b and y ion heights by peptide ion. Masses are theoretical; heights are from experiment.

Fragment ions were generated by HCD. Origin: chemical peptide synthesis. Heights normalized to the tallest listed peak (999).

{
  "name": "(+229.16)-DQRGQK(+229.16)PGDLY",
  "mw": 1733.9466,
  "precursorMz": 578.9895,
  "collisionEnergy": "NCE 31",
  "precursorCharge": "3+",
  "ions": [[345.197, 777, "b1"], [564.266, 111, "y5"], [695.886, 999, "y10(2+)"]]
}

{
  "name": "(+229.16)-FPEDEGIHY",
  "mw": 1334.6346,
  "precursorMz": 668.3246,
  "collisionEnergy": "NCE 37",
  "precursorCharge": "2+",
  "ions": [[319.140, 500, "y2"], [377.239, 400, "b1"], [432.224, 10, "y3"], [474.291, 20, "b2"], [489.246, 20, "y4"], [577.788, 20, "b8(2+)"], [603.334, 100, "b3"], [618.288, 30, "y5"], [718.361, 460, "b4"], [733.315, 10, "y6"], [847.404, 240, "b5"], [904.425, 999, "b6"], [959.411, 50, "y8"], [1017.509, 320, "b7"]]
}

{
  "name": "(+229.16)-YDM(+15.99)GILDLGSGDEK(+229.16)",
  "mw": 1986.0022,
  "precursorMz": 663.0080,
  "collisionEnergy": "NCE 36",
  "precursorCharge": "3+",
  "ions": [[253.163, 30, "y2(2+)"], [376.276, 539, "y1"], [505.318, 649, "y2"], [508.260, 390, "b2"], [620.345, 190, "y3"], [655.296, 240, "b3"], [677.367, 450, "y4"], [712.317, 709, "b4"], [764.399, 410, "y5"], [821.420, 999, "y6"], [825.401, 260, "b5"], [934.504, 190, "y7"], [1049.531, 240, "y8"], [1053.512, 70, "b7"], [1162.615, 160, "y9"]]
}

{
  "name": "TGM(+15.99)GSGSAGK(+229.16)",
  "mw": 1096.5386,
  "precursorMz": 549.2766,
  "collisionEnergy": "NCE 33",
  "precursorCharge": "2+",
  "ions": [[159.076, 100, "b2"], [306.112, 150, "b3"], [363.133, 80, "b4"], [376.276, 130, "y1"], [433.297, 939, "y2"], [450.165, 20, "b5"], [470.242, 40, "y8(2+)"], [498.753, 30, "y9(2+)"], [504.334, 669, "y3"], [591.366, 440, "y4"], [648.388, 999, "y5"], [735.420, 370, "y6"], [792.441, 919, "y7"]]
}

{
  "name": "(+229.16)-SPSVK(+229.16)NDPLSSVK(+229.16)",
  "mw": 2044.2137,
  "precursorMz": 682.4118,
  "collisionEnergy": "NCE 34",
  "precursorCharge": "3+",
  "ions": [[317.202, 300, "b1"], [376.276, 330, "y1"], [475.344, 100, "y2"], [479.310, 50, "b5(2+)"], [501.287, 80, "b3"], [536.332, 60, "b6(2+)"], [562.376, 130, "y3"], [593.845, 999, "b7(2+)"], [600.355, 70, "b4"], [642.372, 20, "b8(2+)"], [649.408, 230, "y4"], [698.914, 30, "b9(2+)"], [723.440, 20, "y9(2+)"], [742.430, 20, "b10(2+)"], [762.492, 60, "y5"], [772.974, 20, "y10(2+)"], [785.946, 20, "b11(2+)"], [816.490, 10, "y11(2+)"], [859.545, 659, "y6"], [865.017, 90, "y12(2+)"], [974.572, 30, "y7"], [1088.615, 30, "y8"], [1186.683, 50, "b7"]]
}

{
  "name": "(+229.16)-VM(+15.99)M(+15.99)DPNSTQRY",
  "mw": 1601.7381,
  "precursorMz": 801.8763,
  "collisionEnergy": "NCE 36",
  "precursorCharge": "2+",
  "ions": [[329.239, 90, "b1"], [466.241, 10, "y3"], [476.274, 10, "b2"], [567.289, 20, "y4"], [654.321, 10, "y5"], [738.336, 70, "b4"], [865.416, 999, "y7"], [980.443, 20, "y8"]]
}

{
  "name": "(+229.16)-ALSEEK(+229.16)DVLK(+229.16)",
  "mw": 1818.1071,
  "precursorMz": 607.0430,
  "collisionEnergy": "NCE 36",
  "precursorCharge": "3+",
  "ions": [[301.207, 380, "b1"], [376.276, 370, "y1"], [414.291, 220, "b2"], [489.360, 250, "y2"], [501.323, 100, "b3"], [530.860, 260, "y5(2+)"], [558.837, 80, "b6(2+)"], [588.428, 490, "y3"], [595.381, 210, "y6(2+)"], [616.350, 999, "b7(2+)"], [630.366, 140, "b4"], [659.903, 80, "y7(2+)"], [665.885, 250, "b8(2+)"], [703.419, 400, "y8(2+)"], [722.427, 230, "b9(2+)"], [759.409, 150, "b5"], [759.961, 330, "y9(2+)"], [1060.713, 20, "y5"], [1231.693, 50, "b7"], [1330.762, 10, "b8"]]
}